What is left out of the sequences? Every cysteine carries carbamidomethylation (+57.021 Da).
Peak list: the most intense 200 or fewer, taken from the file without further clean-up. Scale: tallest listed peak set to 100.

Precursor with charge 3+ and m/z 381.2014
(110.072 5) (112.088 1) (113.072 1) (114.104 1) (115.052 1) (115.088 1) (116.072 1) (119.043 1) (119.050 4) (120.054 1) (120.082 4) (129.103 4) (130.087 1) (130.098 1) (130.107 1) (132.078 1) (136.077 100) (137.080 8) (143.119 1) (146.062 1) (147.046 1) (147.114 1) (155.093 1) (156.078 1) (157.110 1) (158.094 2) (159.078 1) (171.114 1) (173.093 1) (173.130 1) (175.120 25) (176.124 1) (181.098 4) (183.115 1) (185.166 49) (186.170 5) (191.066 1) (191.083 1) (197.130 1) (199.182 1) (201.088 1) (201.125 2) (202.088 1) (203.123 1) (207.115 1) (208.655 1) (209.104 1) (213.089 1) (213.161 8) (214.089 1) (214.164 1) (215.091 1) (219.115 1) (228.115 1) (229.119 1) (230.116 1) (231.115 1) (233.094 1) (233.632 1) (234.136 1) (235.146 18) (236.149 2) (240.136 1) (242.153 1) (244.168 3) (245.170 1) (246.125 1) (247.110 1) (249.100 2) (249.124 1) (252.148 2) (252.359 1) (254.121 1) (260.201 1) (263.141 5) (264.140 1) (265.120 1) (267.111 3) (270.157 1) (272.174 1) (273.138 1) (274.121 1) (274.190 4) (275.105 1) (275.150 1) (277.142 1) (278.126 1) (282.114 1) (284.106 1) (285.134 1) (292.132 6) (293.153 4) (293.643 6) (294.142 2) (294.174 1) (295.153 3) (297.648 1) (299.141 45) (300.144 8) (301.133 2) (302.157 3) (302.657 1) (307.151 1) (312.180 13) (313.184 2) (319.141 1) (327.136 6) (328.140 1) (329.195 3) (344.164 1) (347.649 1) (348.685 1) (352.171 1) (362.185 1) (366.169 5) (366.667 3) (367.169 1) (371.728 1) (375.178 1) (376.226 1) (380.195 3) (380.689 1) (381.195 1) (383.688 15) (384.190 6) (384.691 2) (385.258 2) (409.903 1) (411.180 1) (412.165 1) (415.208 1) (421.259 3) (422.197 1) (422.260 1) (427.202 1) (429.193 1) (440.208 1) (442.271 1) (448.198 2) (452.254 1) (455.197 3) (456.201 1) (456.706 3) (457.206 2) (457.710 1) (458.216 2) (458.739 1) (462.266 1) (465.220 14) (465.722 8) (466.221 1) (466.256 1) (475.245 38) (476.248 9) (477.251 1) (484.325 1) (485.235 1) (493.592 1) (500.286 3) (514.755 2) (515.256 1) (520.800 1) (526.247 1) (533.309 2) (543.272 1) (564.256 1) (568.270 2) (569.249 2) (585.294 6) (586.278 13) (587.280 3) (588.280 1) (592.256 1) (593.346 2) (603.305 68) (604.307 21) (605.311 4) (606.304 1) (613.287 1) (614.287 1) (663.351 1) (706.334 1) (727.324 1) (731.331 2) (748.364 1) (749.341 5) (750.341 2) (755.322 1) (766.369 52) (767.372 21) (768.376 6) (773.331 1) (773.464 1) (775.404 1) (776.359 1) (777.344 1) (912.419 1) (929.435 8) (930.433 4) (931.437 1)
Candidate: LVYYQYHR
Assignment confidence: 99%
Elemental formula: C55H76N14O13; Monoisotopic mass: 1140.5716 Da; Intensity explained: 84%; Cleavages seen: 7 of 7; Protein match: Cartilage-associated protein (CRTAP, O75718); Precursor neutral mass: 1140.582 Da
Matched peaks:
mz,ion
175.120,y1
312.180,y2
475.245,y3
603.305,y4
302.157,y4^2
766.369,y5
383.688,y5^2
929.435,y6
465.220,y6^2
514.755,y7^2
213.161,b2
376.226,b3
157.110,y1-H2O
158.094,y1-NH3
295.153,y2-NH3
458.216,y3-NH3
585.294,y4-H2O
586.278,y4-NH3
293.643,y4-NH3^2
749.341,y5-NH3
375.178,y5-NH3^2
456.706,y6-NH3^2
185.166,a2
235.146,int. VY-CO
263.141,int. VY
273.138,int. YH-CO
292.132,int. YQ
299.141,int. YY-CO
301.133,int. YH
327.136,int. YY
429.193,int. QYH
455.197,int. YYQ
592.256,int. YQYH
110.072,immonium H
112.088,immonium R-NH3
136.077,immonium Y
137.080,immonium Y 13C
176.124,y1 13C
186.170,a2 13C
214.164,b2 13C
236.149,int. VY-CO 13C
294.142,y4-NH3^2 13C
300.144,int. YY-CO 13C
302.657,y4^2 13C
313.184,y2 13C
328.140,int. YY 13C
384.190,y5^2 13C
384.691,y5^2 13C2
456.201,int. YYQ 13C
457.206,y6-NH3^2 13C
457.710,y6-NH3^2 13C2
465.722,y6^2 13C
466.221,y6^2 13C2
476.248,y3 13C
477.251,y3 13C2
515.256,y7^2 13C
587.280,y4-NH3 13C
588.280,y4-NH3 13C2
604.307,y4 13C
605.311,y4 13C2
750.341,y5-NH3 13C
767.372,y5 13C
768.376,y5 13C2
930.433,y6 13C
931.437,y6 13C2

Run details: Organism(s): Homo sapiens. Fragmentation was carried out by HCD.